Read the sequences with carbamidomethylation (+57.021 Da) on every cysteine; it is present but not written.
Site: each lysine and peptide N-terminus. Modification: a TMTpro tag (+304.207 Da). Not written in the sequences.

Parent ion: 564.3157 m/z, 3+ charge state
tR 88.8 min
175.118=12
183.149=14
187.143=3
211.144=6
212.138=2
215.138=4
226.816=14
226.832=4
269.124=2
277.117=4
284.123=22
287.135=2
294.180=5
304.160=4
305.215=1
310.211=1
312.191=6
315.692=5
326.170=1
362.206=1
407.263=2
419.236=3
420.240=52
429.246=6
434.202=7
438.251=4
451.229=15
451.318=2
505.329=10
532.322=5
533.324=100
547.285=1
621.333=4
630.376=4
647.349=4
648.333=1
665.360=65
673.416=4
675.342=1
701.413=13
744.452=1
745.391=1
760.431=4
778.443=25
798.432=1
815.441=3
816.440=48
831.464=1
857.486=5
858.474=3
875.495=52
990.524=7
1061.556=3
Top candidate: DLPADPLTLFER (99%)
Neutral mass: 1689.925 Da
What each peak is: y1 = 175.118, int LP-CO = 183.149, int LT-CO = 187.143, int LP = 211.144, int LT = 215.138, int FE = 277.117, int PAD = 284.123, y2-NH3 = 287.135, int PLT-H2O = 294.180, y2 = 304.160, tag ion = 305.215, int PLT = 312.191, int DPL = 326.170, int TLF = 362.206, b1 = 420.240, y7-H2O(2+) = 429.246, y3-NH3 = 434.202, y7(2+) = 438.251, y3 = 451.229, a2 = 505.329, b2 = 533.324, y4-NH3 = 547.285, b3 = 630.376, y5-H2O = 647.349, y5-NH3 = 648.333, y5 = 665.360, a4 = 673.416, b4 = 701.413, y6-H2O = 760.431, y6 = 778.443, b5-H2O = 798.432, b5 = 816.440, y7-H2O = 857.486, y7-NH3 = 858.474, y7 = 875.495, y8 = 990.524, y9 = 1061.556

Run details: The protein sample was treated with trypsin for digestion. Tandem mass spectra were obtained on Orbitrap Fusion Lumos.